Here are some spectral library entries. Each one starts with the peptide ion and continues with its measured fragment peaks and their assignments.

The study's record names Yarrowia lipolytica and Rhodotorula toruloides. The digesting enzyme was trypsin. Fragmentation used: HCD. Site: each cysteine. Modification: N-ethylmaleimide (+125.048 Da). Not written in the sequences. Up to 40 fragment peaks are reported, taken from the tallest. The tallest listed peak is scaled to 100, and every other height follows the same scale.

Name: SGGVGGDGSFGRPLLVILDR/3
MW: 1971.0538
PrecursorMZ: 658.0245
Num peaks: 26
129.102 4 int GV-CO
145.060 2 b2+
157.097 1 int GV
175.119 2 y1+
202.082 10 b3+
273.156 12 a4+
301.151 4 b4+
330.177 1 a5+
340.162 1 b5-H2O+
358.172 1 b5+
576.368 2 y10++
591.002 2 y17+++
615.381 1 y5+
649.902 2 y11++
652.023 4 parent-H2O+++
693.417 2 y12++
721.928 13 y13++
779.441 6 y14++
807.952 18 y15++
827.457 2 y16-H2O++
836.462 100 y16++
885.997 5 y17++
914.506 5 y18++
938.604 2 y8+
943.018 1 y19++
1497.805 1
Confidence: 0.99

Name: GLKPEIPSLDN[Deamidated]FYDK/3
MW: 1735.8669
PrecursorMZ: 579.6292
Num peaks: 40
129.101 38 y1-H2O+
136.075 13 imm Y
143.117 9 a2+
147.112 12 y1+
157.096 10 int PS-CO
178.312 9
185.091 10 int PS
187.106 11
226.118 13
227.102 14 int PE
244.128 12 y2-H2O+
262.139 9 y2+
315.202 13
331.176 18
340.185 20 int PEI
425.202 18 y3+
468.281 19 b9++
525.303 40 b5+
533.307 10
541.245 11 y9-H2O++
550.250 81 y9++
572.272 31 y4+
573.624 12 parent-H2O+++
620.375 12 b6-H2O+
638.386 100 b6+
646.390 12
687.298 46 y5+
802.325 59 y6+
804.460 19 b8-H2O+
816.497 55
822.470 19 b8+
902.518 12
915.409 29 y7+
972.587 32
1002.439 42 y8+
1012.426 25
1044.448 12
1059.621 30
1081.485 13 y9-H2O+
1099.494 23 y9+
Confidence: 0.99

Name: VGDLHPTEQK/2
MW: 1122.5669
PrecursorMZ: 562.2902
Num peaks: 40
110.070 17 imm H
129.101 18 a2+
130.085 6 y1-NH3+
130.421 5
147.111 15 y1+
175.117 7
178.312 10
178.327 10
197.102 18
214.128 25
251.150 8 int LH
257.160 9 y2-H2O+
258.143 15 y2-NH3+
272.124 39 b3+
275.170 9 y2+
318.117 6
370.189 8 y6++
395.204 9
426.733 11 y7++
432.346 7
455.759 19
456.207 8 int PTEQ
484.243 6 y8++
494.270 30 a5+
505.257 11 y4+
512.758 24 y9++
522.265 47 b5+
553.287 9 parent-H2O++
553.795 11
576.373 6
602.313 100 y5+
721.366 8 y6-H2O+
739.372 21 y6+
792.154 7
849.412 15 b8+
852.464 10 y7+
910.505 44
911.530 7
977.472 14 b9+
1024.510 9 y9+
Confidence: 0.99

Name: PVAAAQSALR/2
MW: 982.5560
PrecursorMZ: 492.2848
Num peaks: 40
110.070 6
169.133 50 a2+
175.118 12 y1+
178.312 4
197.127 25 b2+
268.100 3
268.165 13 b3+
274.187 3
339.202 6 b4+
349.192 3
352.875 3
411.244 4
424.665 3
446.271 5 y4+
447.230 9
459.766 13
461.678 4
462.218 3
468.201 6
482.742 3
483.228 7
542.805 9
543.298 3
548.280 8
551.809 4
574.329 5 y5+
577.312 6
620.834 3
621.331 4
626.339 4
629.837 3
645.366 18 y6+
664.847 5
667.425 4
697.377 4
716.404 25 y7+
757.356 3
787.441 100 y8+
795.381 4
886.509 17 y9+
Confidence: 0.99

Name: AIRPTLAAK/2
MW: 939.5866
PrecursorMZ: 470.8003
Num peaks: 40
110.071 4
129.102 46 y1-H2O+
130.086 32 y1-NH3+
147.113 60 y1+
155.118 2
157.133 9 a2+
175.119 4
185.128 4 b2+
200.139 9 y2-H2O+
201.123 3 y2-NH3+
218.150 41 y2+
244.165 3
289.187 14 y3+
312.714 4
326.711 3 b6++
333.191 2
341.230 15 b3+
348.233 2
362.230 14 b7++
397.748 4 b8++
435.280 3 y8++
452.190 3
453.281 3
461.795 7 parent-H2O++
462.288 7 parent-NH3++
521.319 3 b5-H2O+
539.330 12 b5+
600.372 14 y6+
608.387 3
610.370 2
624.419 13 a6+
652.415 39 b6+
695.457 27 a7+
723.451 99 b7+
739.446 6 y7-NH3+
756.469 3 y7+
766.493 45 a8+
794.488 100 b8+
811.514 6
812.499 17
Confidence: 0.99